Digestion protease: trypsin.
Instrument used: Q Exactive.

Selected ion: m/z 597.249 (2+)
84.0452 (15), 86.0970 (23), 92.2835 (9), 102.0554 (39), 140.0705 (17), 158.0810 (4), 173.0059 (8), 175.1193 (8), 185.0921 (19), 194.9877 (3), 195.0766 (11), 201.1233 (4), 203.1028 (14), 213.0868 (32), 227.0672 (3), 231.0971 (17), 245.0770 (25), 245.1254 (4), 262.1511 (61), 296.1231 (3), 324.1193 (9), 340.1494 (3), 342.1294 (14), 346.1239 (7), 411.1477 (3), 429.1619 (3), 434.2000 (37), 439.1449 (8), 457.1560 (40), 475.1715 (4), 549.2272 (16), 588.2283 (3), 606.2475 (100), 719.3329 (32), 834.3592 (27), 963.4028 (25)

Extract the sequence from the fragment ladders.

Precursor record: m/z 597.249 | charge 2+ | neutral mass 1192.483 Da.

Reading the y ions from the C-terminus, with water plus a proton (19.018) as the start:
y1 175.1193: +156.1015 = R
y2 262.1511: +87.0318 = S
y4 434.2000: +172.0489 = maybe D + G; order not shown
y5 549.2272: +115.0272 = D
y6 606.2475: +57.0203 = G
y7 719.3329: +113.0854 = L/I
y8 834.3592: +115.0263 = D
y9 963.4028: +129.0436 = E
How far from the last y ion to MH+? 230.09 = maybe E + T; order not shown

b series, reading in from the N-terminus, initial value a proton (1.007):
b2 231.0971: +230.0898 = maybe E + T, or M + V; order not shown
b4 475.1715: +244.0744 = maybe D + E, or M(+15.99) + P; order not shown

From these steps alone: <230.0898>EDLGD<172.0489>SR. Any L could be I.

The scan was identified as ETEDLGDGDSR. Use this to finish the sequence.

230.0898: ET, 230.090 by calculation
172.0489: GD, 172.048 by calculation
Its calculated mass is 1192.484 Da, and the precursor gives 1192.483.

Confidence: 99%
Fragment ions: y1 175.1193, y2 262.1511, y4 434.2000, y5 549.2272, y6 606.2475, y7 719.3329, y8 834.3592, y9 963.4028, b2 231.0971, b4 475.1715, y2-17 245.1254, b2-18 213.0868, b3-18 342.1294, b4-18 457.1560, a1 102.0554, a2 203.1028, ED-18 internal 227.0672, ED internal 245.0770, TED internal 346.1239, imm E-18 84.0452, imm L/I 86.0970